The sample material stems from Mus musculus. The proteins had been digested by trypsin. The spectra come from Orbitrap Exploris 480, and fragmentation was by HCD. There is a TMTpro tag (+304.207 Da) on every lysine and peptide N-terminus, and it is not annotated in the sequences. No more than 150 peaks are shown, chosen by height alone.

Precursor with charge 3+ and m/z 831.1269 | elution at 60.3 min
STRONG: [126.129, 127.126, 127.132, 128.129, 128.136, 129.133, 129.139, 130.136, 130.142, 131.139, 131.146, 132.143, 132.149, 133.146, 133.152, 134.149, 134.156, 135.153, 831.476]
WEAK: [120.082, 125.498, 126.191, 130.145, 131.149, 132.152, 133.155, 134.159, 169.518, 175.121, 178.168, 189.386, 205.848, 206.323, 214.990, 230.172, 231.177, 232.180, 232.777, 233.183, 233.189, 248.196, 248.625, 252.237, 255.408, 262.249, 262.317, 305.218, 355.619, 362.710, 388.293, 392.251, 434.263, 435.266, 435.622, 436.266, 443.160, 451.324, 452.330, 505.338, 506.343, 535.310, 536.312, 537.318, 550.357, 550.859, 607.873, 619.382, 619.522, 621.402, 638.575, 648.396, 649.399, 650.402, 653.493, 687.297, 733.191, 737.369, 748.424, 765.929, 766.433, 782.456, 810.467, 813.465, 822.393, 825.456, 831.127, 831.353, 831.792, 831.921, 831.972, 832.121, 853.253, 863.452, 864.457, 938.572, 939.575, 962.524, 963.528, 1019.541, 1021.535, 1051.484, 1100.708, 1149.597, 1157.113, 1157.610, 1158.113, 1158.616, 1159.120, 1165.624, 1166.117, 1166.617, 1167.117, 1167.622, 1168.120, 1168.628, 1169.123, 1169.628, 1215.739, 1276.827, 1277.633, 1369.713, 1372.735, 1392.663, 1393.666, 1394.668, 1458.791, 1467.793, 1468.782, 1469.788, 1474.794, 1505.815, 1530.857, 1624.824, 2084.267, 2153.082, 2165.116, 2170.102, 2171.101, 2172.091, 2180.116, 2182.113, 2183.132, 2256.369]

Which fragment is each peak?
[(126.13, "reporter ion"), (127.13, "reporter ion"), (127.13, "reporter ion"), (128.13, "reporter ion"), (128.14, "reporter ion"), (129.13, "reporter ion"), (129.14, "reporter ion"), (130.14, "reporter ion"), (130.14, "reporter ion"), (130.15, "reporter ion"), (131.14, "reporter ion"), (131.15, "reporter ion"), (131.15, "reporter ion"), (132.14, "reporter ion"), (132.15, "reporter ion"), (132.15, "reporter ion"), (133.15, "reporter ion"), (133.15, "reporter ion"), (133.16, "reporter ion"), (134.15, "reporter ion"), (134.16, "reporter ion"), (134.16, "reporter ion"), (135.15, "reporter ion"), (305.22, "whole tag"), (392.25, "b1"), (451.32, "y1"), (452.33, "y1 13C"), (505.34, "b2"), (550.36, "y4(2+)"), (550.86, "y4(2+) 13C"), (607.87, "y5(2+)"), (619.38, "b3"), (748.42, "b4"), (825.46, "parent-NH3(3+)"), (831.13, "parent(3+)"), (863.45, "b5"), (864.46, "b5 13C"), (962.52, "b6"), (963.53, "b6 13C"), (1019.54, "b7"), (1277.63, "b9"), (1392.66, "b10"), (1393.67, "b10 13C"), (1394.67, "b10 13C2")]

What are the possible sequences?
SLNEDVGEEDSEKK, 0.99